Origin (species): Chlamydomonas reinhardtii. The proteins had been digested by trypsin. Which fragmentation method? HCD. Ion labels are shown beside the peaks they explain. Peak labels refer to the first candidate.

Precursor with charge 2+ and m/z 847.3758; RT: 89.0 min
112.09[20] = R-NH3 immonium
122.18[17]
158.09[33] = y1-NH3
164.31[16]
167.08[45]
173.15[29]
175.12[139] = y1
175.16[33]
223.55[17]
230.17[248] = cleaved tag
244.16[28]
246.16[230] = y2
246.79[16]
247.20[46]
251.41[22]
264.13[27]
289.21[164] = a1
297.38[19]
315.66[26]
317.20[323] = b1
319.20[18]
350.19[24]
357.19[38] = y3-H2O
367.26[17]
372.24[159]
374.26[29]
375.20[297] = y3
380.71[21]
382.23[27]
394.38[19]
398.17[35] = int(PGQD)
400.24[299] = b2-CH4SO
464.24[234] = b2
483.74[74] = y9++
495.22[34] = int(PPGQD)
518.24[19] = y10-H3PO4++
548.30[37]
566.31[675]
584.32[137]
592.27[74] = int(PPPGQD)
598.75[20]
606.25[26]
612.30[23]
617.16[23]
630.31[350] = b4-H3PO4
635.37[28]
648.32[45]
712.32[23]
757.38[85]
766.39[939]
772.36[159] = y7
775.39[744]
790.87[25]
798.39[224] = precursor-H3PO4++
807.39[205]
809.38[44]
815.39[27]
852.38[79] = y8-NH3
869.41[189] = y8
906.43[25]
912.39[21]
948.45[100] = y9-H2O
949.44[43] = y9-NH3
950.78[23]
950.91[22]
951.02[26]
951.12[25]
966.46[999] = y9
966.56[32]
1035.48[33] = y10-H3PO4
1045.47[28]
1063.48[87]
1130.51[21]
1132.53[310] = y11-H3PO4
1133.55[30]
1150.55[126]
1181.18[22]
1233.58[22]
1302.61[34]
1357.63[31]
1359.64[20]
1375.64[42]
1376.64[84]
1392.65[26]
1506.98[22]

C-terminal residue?
Arginine, symbol R.

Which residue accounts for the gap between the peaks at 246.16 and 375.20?
gap=129.04; residue=glutamate (E); residue mass=129.04

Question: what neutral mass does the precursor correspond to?
Neutral mass = 2 × (m/z − 1.00728) = 1692.737 Da.

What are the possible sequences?
[TMT6plex]-SM[Oxidation]PS[Phospho]PPPGQDEAR [99%]

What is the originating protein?
Cyclic nucleotide-binding domain-containing protein (CHLRE_07g354650v5, A0A2K3DLJ1), residues 1268 to 1280.

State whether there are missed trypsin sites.
Missed sites: 0.

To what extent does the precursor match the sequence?
Using the theoretical m/z of 847.3763, one obtains an error of -0.6 ppm.

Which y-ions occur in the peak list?
y1, y2, y3, y7, y8 and y9.